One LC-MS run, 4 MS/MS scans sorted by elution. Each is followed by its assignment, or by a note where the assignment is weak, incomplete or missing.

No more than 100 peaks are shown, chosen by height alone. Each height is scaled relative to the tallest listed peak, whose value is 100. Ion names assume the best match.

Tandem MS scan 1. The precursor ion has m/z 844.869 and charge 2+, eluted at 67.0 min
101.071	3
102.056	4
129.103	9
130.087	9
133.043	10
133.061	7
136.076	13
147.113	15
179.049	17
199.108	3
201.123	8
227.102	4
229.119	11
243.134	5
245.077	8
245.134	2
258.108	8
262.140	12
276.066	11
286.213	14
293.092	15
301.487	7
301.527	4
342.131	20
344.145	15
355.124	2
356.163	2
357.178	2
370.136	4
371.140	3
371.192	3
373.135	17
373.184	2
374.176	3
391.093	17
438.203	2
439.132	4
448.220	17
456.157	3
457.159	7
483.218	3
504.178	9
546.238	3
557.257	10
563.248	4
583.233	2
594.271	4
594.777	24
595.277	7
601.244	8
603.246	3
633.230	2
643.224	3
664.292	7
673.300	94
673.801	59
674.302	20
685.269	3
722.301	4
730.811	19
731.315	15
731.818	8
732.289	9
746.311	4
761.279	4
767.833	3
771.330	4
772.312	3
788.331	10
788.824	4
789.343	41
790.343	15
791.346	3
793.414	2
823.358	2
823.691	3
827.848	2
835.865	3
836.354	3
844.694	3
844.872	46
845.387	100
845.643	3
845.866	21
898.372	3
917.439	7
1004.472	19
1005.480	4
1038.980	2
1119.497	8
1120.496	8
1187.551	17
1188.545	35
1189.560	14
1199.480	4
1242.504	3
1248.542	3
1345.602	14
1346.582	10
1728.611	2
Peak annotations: y1 +K at 147.11, y2 +D at 262.14, y3 +W at 448.22, y4 +D at 563.25, y6 +PE at 789.34, y7 +K at 917.44, y8 +S at 1004.47, y9 +D at 1119.50, y10 +E at 1248.54, y11 +P at 1345.60, y11^2+ at 673.30, y12^2+ +D at 730.81, y13^2+ +D at 788.33, b2 +ID at 229.12, b3 +D at 344.15, b6 +PED at 685.27, y1-H2O at 129.10, y1-NH3 at 130.09, y6-H2O at 771.33, y11-H2O^2+ at 664.29, y12-NH3^2+ at 722.30, a2 at 201.12, precursor-H2O^2+ at 835.87, precursor-NH3^2+ at 836.35, precursor^2+ at 844.87, int PE-CO at 199.11, int PE at 227.10, int ED at 245.08, int DPE at 342.13, int DDPE at 457.16, int PEDSK at 557.26, imm(E) at 102.06, y11^2+ isotope at 673.80, y11^2+ 2nd isotope at 674.30, y12^2+ isotope at 731.32, y12^2+ 2nd isotope at 731.82, y6 isotope at 790.34, y6 2nd isotope at 791.35, y8 isotope at 1005.48, y9 isotope at 1120.50
Sequences that fit: {"IDDPEDSKPEDWDK": "almost certain"}
Mods: none
Measured neutral mass: 1687.723 Da

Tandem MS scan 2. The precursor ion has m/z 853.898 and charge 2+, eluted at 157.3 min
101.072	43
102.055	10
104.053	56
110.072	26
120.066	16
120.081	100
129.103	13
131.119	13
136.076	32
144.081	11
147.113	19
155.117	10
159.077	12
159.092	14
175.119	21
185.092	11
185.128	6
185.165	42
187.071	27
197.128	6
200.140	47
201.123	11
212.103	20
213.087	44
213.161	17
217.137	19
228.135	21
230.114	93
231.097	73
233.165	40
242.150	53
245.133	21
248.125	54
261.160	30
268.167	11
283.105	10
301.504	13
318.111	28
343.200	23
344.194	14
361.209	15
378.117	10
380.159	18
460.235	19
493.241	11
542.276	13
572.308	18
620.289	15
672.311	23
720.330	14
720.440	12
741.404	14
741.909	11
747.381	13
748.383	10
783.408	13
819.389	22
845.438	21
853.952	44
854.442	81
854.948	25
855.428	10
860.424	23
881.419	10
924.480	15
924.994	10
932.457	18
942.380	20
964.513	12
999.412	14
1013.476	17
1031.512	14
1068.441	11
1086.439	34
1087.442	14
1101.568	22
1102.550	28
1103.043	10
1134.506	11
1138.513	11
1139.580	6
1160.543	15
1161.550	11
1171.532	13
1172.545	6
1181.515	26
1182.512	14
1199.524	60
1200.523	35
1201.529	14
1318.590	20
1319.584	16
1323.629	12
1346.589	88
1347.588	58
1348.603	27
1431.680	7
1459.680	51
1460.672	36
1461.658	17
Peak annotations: y1 +T at 120.07, y2 +Q at 248.13, y3 +L at 361.21, y10^2+ at 572.31, b2 +GE at 187.07, b3 +M at 318.11, b8 at 942.38, b9 +G at 999.41, b10 +S at 1086.44, b11 +L at 1199.52, b12 +F at 1346.59, b13 +L at 1459.68, y1-H2O at 102.06, y2-H2O at 230.11, y2-NH3 at 231.10, y3-H2O at 343.20, b10-H2O at 1068.44, b11-H2O at 1181.52, a2 at 159.08, a11 at 1171.53, a12 at 1318.59, a13 at 1431.68, int SL at 201.12, int LF-CO at 233.17, int LQ at 242.15, int LF at 261.16, int MMD at 378.12, imm(Q) at 101.07, imm(M) at 104.05, imm(H) at 110.07, imm(F) at 120.08, b10 isotope at 1087.44, a11 isotope at 1172.55, b11-H2O isotope at 1182.51, b11 isotope at 1200.52, b11 2nd isotope at 1201.53, a12 isotope at 1319.58, b12 isotope at 1347.59, b12 2nd isotope at 1348.60, b13 isotope at 1460.67
Sequences that fit: {"GEMMDLQHGSLFLQT": "almost certain"}
Mods: none
Measured neutral mass: 1705.781 Da

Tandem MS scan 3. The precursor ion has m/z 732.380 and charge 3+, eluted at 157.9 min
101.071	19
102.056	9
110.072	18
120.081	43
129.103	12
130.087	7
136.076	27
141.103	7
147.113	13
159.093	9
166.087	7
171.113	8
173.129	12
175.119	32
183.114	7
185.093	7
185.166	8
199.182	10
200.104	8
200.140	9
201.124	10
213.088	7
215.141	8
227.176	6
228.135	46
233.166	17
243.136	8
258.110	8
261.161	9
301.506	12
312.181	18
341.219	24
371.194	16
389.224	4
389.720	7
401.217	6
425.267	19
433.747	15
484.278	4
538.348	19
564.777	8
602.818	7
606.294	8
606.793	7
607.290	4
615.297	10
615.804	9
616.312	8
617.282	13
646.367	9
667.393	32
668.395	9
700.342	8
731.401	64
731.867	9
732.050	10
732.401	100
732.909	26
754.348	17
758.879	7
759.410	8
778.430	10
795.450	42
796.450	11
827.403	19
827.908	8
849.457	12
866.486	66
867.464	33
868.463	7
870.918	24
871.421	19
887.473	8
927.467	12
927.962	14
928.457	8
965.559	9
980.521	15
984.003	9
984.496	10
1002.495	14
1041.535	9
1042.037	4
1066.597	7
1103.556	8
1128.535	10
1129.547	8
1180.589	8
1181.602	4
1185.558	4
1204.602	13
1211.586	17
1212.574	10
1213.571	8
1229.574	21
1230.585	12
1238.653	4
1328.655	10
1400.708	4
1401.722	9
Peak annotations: y1 +R at 175.12, y2 +H at 312.18, y3 +L at 425.27, y4 +L at 538.35, y5 +E at 667.39, y6 +Q at 795.45, y7 +A at 866.49, y7^2+ at 433.75, y8 +V at 965.56, y9 +T at 1066.60, y11 +GD at 1238.65, y12 +Y at 1401.72, y13^2+ +D at 758.88, y14^2+ +H at 827.40, y15^2+ +S at 870.92, y16^2+ +L at 927.47, y17^2+ +L at 984.00, b2 +IN at 228.14, b3 +L at 341.22, b10 at 1128.54, b10^2+ at 564.78, b11 +T at 1229.57, b11^2+ at 615.30, b12 +V at 1328.66, b13^2+ +A at 700.34, y4-NH3^2+ at 261.16, y6-NH3 at 778.43, y6-H2O^2+ at 389.22, y6-NH3^2+ at 389.72, y7-NH3 at 849.46, b11-H2O at 1211.59, b11-NH3 at 1212.57, b11-H2O^2+ at 606.29, a2 at 200.14, precursor^3+ at 732.05, int VA at 171.11, int LS-CO at 173.13, int LS-H2O at 183.11, int LL-CO at 199.18, int AQ at 200.10, int LS at 201.12, int EL-CO at 215.14, int LL at 227.18, int EL at 243.14, int QE at 258.11, int QEL at 371.19, int QELL at 484.28, imm(Q) at 101.07, imm(E) at 102.06, imm(H) at 110.07, imm(Y) at 136.08, b11-H2O^2+ isotope at 606.79, b11-H2O^2+ 2nd isotope at 607.29, b11^2+ isotope at 615.80, y5 isotope at 668.40, y6 isotope at 796.45, y14^2+ isotope at 827.91, y15^2+ isotope at 871.42, y16^2+ isotope at 927.96, y16^2+ 2nd isotope at 928.46, y17^2+ isotope at 984.50, b10 isotope at 1129.55, b11-NH3 isotope at 1213.57, b11 isotope at 1230.59
Sequences that fit: {"INLLSHDYGDTVAQELLHR as its M+1 isotope": "almost certain"}
Mods: none
Source protein: Mesoderm specific transcript (MEST, A0A8V0XVV5)
Measured neutral mass: 2194.118 Da (M+1 peak)

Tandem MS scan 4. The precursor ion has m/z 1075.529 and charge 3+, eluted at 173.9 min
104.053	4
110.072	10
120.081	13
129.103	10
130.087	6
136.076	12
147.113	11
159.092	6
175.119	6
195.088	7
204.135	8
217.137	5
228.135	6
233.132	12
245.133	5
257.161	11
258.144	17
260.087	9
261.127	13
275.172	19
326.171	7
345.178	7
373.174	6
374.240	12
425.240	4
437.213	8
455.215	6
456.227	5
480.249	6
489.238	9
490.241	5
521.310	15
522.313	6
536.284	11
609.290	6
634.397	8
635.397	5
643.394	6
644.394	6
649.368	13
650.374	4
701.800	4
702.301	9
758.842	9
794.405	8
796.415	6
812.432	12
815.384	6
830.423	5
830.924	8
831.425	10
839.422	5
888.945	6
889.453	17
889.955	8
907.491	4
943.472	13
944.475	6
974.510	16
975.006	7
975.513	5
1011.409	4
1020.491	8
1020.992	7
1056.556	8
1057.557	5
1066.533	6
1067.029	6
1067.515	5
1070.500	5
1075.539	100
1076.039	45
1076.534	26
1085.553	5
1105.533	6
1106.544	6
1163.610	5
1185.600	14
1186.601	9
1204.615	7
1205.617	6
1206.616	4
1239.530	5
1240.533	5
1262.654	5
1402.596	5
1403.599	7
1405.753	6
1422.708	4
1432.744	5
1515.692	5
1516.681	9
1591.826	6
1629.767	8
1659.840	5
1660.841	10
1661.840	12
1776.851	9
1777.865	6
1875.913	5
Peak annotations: y1 +K at 147.11, y2 +G at 204.14, y4 +FE at 480.25, y5 +E at 609.29, y6 +K[+57.0215] at 794.41, y7 +L at 907.49, y9 +QQ at 1163.61, y11 +C[+57.0215]V at 1422.71, y16^2+ at 1020.49, b2 +HG at 195.09, b4 +LE at 437.21, b5 +V at 536.28, b6 +I at 649.37, b7 +Y at 812.43, b8 +M at 943.47, b9 +I at 1056.56, b10 +E at 1185.60, y1-H2O at 129.10, y1-NH3 at 130.09, int PID at 326.17, int EPID at 455.22, imm(M) at 104.05, imm(H) at 110.07, imm(F) at 120.08, imm(Y) at 136.08, b6 isotope at 650.37, b8 isotope at 944.48, y16^2+ isotope at 1020.99, b9 isotope at 1057.56, b10 isotope at 1186.60
Sequences that fit: {"HGLEVIYMIEPIDEYC[+57.0215]VQQLK[+57.0215]EFEGK": "more likely than not"}
Measured neutral mass: 3223.565 Da

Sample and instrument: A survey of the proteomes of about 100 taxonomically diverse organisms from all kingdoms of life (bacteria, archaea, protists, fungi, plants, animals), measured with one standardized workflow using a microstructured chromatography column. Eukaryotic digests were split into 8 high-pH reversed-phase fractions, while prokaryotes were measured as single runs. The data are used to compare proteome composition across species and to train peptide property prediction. Digestion protease: trypsin. MS/MS on Q Exactive, fragmentation by HCD.